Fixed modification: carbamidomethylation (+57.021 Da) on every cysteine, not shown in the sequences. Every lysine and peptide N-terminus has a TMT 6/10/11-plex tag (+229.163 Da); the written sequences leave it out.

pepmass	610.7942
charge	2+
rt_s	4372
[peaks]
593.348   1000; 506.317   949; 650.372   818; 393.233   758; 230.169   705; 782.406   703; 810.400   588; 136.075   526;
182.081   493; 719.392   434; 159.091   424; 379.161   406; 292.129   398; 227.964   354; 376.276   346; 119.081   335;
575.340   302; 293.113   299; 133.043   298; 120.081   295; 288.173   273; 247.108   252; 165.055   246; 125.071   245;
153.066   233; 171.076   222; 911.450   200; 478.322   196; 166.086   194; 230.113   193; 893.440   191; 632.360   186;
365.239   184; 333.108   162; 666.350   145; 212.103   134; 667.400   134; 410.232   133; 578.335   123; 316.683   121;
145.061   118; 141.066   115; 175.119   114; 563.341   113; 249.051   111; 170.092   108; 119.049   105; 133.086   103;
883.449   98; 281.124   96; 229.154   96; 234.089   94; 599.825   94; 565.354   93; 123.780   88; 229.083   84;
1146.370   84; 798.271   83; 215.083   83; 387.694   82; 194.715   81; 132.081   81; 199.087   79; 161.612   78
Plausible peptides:
1) YLSGCTQY: 99%
Precursor error: -0.6 ppm; Explained intensity: 57%; Bonds covered: 7 of 7; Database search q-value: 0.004; Neutral mass: 1219.574 Da; Cleavage: one end was not made by the enzyme
Peak assignments: Imm-C(cam) at 133.04; Imm-Y at 136.08; int SG at 145.06; y1 at 182.08; int TQ-H2O at 212.10; int TQ at 230.11; whole tag at 230.17; y2-H2O at 292.13; y2-NH3 at 293.11; a1 at 365.24; b1 at 393.23; a2 at 478.32; b2 at 506.32; a3 at 565.35; b3-H2O at 575.34; b3 at 593.35; b4-H2O at 632.36; b4 at 650.37; a5 at 782.41; b5 at 810.40; a6 at 883.45; b6-H2O at 893.44; b6 at 911.45

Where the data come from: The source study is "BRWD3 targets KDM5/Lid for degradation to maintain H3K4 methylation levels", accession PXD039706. Source organism: Drosophila melanogaster. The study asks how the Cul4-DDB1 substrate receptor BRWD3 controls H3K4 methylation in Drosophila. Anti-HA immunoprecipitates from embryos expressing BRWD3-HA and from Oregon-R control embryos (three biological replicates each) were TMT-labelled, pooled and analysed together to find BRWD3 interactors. Recorded for this sample: material: embryos; time: 18-24 h after egg laying; extract: anti-HA immunoprecipitation; mixed conditions: BRWD3-HA IP and Oregon-R control IP, 3 replicates each. Proteins were proteolysed with trypsin. The measurements used Orbitrap Fusion as the mass spectrometer and HCD for fragmentation.